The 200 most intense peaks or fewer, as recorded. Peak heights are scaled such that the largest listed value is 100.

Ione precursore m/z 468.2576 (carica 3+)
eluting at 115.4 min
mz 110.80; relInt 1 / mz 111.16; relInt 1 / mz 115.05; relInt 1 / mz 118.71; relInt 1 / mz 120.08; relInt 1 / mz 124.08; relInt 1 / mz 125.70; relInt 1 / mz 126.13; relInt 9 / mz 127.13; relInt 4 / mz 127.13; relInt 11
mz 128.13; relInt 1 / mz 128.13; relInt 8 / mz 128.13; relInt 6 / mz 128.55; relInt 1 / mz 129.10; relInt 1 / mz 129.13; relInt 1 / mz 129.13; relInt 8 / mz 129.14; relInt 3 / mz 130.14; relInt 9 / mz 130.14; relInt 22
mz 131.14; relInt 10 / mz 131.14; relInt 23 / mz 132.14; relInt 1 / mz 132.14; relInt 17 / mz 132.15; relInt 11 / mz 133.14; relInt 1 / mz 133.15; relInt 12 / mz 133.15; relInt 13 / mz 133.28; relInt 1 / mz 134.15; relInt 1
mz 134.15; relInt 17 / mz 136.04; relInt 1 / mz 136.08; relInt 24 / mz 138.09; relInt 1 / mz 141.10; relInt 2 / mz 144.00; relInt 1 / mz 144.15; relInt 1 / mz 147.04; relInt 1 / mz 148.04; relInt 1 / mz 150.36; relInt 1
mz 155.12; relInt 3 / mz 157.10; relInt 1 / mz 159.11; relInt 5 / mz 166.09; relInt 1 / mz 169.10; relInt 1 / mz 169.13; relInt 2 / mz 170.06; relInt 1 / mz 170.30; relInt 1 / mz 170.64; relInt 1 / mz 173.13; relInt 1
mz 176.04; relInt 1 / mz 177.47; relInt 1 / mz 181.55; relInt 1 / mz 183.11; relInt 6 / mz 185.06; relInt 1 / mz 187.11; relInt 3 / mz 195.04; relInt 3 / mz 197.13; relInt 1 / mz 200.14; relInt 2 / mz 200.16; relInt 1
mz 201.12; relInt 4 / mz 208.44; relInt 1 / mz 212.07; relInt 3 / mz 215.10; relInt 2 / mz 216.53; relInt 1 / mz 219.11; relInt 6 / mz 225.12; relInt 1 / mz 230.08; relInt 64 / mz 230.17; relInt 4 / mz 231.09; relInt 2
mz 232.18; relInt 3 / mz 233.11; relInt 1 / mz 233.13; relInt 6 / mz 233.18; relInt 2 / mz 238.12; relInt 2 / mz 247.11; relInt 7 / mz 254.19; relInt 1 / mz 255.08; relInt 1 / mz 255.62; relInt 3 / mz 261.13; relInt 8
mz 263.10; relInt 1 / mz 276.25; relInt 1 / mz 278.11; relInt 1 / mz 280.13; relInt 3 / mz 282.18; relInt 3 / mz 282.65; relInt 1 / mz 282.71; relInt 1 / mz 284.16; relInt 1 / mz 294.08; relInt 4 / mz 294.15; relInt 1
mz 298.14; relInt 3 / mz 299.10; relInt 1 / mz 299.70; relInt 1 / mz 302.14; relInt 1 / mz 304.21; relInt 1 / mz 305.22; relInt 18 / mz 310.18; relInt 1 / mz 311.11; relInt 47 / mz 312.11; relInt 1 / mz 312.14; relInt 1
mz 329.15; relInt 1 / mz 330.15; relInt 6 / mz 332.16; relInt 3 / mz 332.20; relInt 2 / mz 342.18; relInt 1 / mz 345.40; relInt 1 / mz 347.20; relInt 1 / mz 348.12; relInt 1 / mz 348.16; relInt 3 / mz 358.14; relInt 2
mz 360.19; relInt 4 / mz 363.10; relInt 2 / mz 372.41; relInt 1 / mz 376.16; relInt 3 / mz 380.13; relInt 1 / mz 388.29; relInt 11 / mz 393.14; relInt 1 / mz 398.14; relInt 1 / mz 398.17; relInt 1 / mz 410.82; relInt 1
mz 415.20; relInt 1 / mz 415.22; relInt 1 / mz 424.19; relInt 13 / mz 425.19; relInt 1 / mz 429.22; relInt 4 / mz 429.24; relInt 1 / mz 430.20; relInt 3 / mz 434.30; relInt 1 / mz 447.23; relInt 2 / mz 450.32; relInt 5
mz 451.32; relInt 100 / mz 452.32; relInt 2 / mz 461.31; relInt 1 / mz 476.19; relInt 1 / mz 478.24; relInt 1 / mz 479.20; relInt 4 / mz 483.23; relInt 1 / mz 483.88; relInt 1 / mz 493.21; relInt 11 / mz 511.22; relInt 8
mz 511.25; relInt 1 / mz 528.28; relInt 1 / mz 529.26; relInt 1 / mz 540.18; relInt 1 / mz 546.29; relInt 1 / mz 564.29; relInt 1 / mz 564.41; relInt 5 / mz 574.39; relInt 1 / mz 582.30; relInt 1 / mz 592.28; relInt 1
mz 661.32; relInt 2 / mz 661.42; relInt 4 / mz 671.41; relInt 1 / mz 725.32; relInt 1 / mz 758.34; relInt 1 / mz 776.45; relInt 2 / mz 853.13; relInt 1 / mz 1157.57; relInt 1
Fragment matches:
451.32	y1 +K[TMTpro]
564.41	y2 +L
282.71	y2 2+
311.11	b2 +YM[Oxidation]
424.19	b3 +L
511.22	b4 +S
725.32	b6 +VD
434.30	y1-NH3
661.42	y3-NH3
776.45	y4-NH3
247.11	b2-CH4SO
360.19	b3-CH4SO
447.23	b4-CH4SO
493.21	b4-H2O
546.29	b5-CH4SO
592.28	b5-H2O
661.32	b6-CH4SO
483.23	a4
159.11	SV-CO internal
169.10	SV-H2O internal
173.13	LS-CO internal
183.11	LS-H2O internal
187.11	SV internal
201.12	LS internal
215.10	VD internal
233.13	M[Oxidation]L-CO internal
261.13	M[Oxidation]L internal
302.14	SVD internal
329.15	VDN internal
330.15	M[Oxidation]LS-H2O internal
348.16	M[Oxidation]LS internal
415.22	LSVD internal
136.08	imm. Y
305.22	whole tag
126.13	reporter
127.13	reporter
127.13	reporter
128.13	reporter
128.13	reporter
128.13	reporter
129.13	reporter
129.13	reporter
129.14	reporter
130.14	reporter
130.14	reporter
131.14	reporter
131.14	reporter
132.14	reporter
132.14	reporter
132.15	reporter
133.14	reporter
133.15	reporter
133.15	reporter
134.15	reporter
134.15	reporter
312.11	b2 M+1
425.19	b3 M+1
452.32	y1 M+1
Peptide: YM[Oxidation]LSVDNLK[TMTpro]
Probability correct: 99%
Mass error: +0.8 ppm
Share of listed intensity explained: 70%
Source protein: Dynamin-1 (Dnm1, P39053)
Residues: 563-571
Protein's organism: Mus musculus
Neutral mass: 1401.751 Da

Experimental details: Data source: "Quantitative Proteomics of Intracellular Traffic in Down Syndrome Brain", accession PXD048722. Sample source (organism): Mus musculus. The study asks whether chronic fluoxetine treatment in young adulthood changes the synaptic proteome of the cerebral cortex in the Ts65Dn Down syndrome mouse model compared with euploid littermates. Male trisomic and euploid mice received fluoxetine or water from 28 to 88 days of age (4 per group), and synaptic fractions were compared by multiplexed quantitative proteomics. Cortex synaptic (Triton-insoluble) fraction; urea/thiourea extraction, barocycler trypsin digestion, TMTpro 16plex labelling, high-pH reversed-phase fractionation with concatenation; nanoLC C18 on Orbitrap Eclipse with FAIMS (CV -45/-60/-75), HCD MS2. Sample details: strain: Ts65Dn x B6C3F1 offspring; material: cerebral cortex synaptic fraction; extract: Triton-insoluble synaptic fraction. Digestion enzyme: trypsin.